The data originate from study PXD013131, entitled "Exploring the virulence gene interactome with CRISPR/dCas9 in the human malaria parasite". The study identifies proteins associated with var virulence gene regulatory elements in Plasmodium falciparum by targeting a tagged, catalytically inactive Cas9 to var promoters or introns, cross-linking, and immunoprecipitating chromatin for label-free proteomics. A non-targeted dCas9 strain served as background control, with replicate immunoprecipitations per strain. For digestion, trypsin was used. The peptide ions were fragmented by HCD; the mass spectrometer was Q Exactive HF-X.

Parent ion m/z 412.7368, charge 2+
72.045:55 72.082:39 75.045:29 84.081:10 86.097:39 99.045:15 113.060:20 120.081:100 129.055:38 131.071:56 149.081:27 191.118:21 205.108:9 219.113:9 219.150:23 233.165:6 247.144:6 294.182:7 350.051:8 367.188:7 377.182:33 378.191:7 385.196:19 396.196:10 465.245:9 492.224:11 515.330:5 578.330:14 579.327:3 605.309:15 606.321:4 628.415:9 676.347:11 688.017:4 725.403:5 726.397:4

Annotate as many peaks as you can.
* 294.18 = y2 +FK
* 465.25 = y4 +GN
* 578.33 = y5 +L
* 725.40 = y6 +F
* 247.14 = b2 +VF
* 219.15 = a2
* 72.08 = V immonium
* 84.08 = K-NH3 immonium
* 86.10 = L/I immonium
* 120.08 = F immonium

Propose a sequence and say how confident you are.
#1 VFLGNFK [98%]